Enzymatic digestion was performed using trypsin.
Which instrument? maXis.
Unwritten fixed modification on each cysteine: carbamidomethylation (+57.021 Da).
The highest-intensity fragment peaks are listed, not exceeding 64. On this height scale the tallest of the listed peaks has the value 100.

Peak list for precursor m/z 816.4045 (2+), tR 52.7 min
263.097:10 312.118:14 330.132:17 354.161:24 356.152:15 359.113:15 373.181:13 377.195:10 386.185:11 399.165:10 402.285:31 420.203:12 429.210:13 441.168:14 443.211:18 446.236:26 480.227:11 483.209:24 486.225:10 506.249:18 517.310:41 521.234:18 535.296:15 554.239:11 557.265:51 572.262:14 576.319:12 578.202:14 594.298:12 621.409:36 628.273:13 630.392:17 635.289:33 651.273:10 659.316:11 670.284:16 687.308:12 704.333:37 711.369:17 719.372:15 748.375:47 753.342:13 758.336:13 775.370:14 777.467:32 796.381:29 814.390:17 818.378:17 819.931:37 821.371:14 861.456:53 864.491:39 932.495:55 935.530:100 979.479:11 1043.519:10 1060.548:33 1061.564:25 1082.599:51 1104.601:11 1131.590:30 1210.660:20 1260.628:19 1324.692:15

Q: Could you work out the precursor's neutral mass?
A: With 1.00728 as the proton mass, (m/z − 1.00728) × 2 = 1630.794 Da.

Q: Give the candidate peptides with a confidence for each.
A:
  ELEEAQALLEETEK (99%)

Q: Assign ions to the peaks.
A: internal-EEA-H2O 312.118, internal-EEA 330.132, b3-H2O 354.161, internal-LEEA 443.211, b4-H2O 483.209, y4 506.249, b5-H2O 554.239, b5 572.262, y5 635.289, y6 748.375, b7-H2O 753.342, y7 861.456, y8 932.495, y9-NH3 1043.519, y9 1060.548, y10 1131.590, y11 1260.628

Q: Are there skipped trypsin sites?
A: No site was missed.

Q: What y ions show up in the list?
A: y4, y5, y6, y7, y8, y9, y10 and y11.

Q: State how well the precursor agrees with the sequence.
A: Using the theoretical m/z of 816.4042, one obtains an error of +0.4 ppm.

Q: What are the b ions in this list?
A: b5.